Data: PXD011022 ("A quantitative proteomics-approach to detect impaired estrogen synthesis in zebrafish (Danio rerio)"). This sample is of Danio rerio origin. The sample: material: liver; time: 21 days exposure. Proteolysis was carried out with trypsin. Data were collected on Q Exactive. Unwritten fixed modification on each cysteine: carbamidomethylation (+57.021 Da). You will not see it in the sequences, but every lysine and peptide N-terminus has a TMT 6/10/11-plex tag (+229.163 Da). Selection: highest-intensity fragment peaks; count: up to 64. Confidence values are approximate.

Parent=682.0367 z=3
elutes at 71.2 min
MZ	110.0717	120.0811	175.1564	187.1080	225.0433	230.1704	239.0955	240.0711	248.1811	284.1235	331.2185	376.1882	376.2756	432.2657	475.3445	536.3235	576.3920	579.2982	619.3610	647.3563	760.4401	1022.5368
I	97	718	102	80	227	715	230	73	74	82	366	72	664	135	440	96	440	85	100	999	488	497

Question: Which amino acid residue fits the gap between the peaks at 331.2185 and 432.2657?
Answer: Measured gap 101.0472 versus residue mass 101.0477: a match to threonine (T).

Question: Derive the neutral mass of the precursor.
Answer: Using (m/z − 1.00728) × 3, the mass is 2043.088 Da.

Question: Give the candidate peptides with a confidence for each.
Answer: TTSQLFDVSEMTVK (0.99)

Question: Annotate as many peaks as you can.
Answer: 376.2756 -> y1+; 475.3445 -> y2+; 576.3920 -> y3+; 331.2185 -> b1+; 432.2657 -> b2+; 647.3563 -> b4+; 760.4401 -> b5+; 1022.5368 -> b7+; 619.3610 -> a4+; 187.1080 -> internal-VS; 376.1882 -> internal-LFD; 120.0811 -> immonium F; 230.1704 -> cleaved tag

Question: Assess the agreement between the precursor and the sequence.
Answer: The error is -4.0 ppm, given a calculated m/z of 682.0394.

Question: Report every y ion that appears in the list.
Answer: y1, y2 and y3.